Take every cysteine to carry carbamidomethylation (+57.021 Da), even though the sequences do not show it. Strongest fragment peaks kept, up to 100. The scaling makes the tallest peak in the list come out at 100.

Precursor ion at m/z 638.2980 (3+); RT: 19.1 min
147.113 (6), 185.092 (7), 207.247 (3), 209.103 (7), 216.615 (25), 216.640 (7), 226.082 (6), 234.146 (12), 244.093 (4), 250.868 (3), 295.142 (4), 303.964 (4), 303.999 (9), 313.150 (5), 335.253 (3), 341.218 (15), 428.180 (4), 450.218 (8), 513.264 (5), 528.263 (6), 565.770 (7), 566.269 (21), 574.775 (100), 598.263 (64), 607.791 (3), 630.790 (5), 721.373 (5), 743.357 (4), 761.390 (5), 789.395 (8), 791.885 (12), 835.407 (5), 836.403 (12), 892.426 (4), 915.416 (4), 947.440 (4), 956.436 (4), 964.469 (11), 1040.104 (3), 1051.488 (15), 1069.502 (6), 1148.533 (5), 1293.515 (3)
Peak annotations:
| m/z | ion |
|---|---|
| 147.113 | y1 |
| 226.082 | b2-H2O |
| 244.093 | b2 |
| 341.218 | y3 |
| 428.180 | b4 |
| 743.357 | y14++ |
| 761.390 | y7 |
| 791.885 | y15++ |
| 835.407 | y16++ |
| 892.426 | y17++ |
| 1069.502 | y10-NH3 |
Proposed peptides:
1) ENSPGVQDHTSPGEHPPK (prob. 90%)
Modified residues: none; Theoretical neutral mass: 1911.8711 Da; Bond coverage: 7 of 17; Protein match: Rho GTPase activating protein 31 (ARHGAP31, A0A3Q1MUB3); Protein positions: 1077-1094; Species: Bos taurus; Residues the ladder does not order: G5-S11, P12-H15

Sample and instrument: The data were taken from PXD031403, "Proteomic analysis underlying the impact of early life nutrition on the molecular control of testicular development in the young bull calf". organism=Bos taurus. enzyme=trypsin. How were the spectra acquired? On Q Exactive, using HCD.